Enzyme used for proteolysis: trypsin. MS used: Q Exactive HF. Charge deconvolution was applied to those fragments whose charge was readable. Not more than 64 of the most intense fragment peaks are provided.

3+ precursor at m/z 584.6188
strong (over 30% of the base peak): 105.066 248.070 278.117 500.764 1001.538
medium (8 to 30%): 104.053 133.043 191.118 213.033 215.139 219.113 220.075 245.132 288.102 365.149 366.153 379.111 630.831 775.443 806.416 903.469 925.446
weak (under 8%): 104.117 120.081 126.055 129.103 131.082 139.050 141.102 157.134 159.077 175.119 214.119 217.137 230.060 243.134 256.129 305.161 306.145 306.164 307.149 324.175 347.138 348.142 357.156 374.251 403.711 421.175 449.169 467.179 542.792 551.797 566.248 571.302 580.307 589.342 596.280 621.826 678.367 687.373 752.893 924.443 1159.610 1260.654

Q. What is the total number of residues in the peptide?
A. The peptide has 16 residues.

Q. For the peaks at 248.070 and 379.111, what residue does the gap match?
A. gap=131.041; residue=methionine (M); residue mass=131.040

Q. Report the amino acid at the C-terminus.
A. Arginine, written R.

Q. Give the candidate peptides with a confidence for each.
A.
1. SC(+57.02)MLTGTPESVQSAKR - 0.99

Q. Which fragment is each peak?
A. 1001.538: y9, 248.070: b2, 215.139: LT internal, 220.075: a2, 379.111: b3, 104.053: Imm-M, 133.043: Imm-C(cam), 630.831: y12++, 775.443: y7, 245.132: ML internal, 217.137: ML-CO internal, 571.302: y11-H2O++, 256.129: GTP internal, 175.119: y1, 580.307: y11++, 678.367: y13-H2O++, 589.342: y5, 551.797: y10++, 687.373: y13++, 131.082: TG-CO internal, 230.060: b2-H2O, 621.826: y12-H2O++, 752.893: y14++, 159.077: TG internal, 1159.610: y11, 542.792: y10-H2O++, 1260.654: y12, 374.251: y3

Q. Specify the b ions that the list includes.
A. b2 and b3.

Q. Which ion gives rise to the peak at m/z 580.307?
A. The peak at m/z 580.307 is assigned to y11++, which represents the last 11 residues (GTPESVQSAKR), charge 2+.

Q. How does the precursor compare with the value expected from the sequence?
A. That is an error of +0.2 ppm, since the calculated m/z is 584.6187.

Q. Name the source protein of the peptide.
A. Far upstream element-binding protein 1 (Fubp1, Q91WJ8), residues 143 to 158.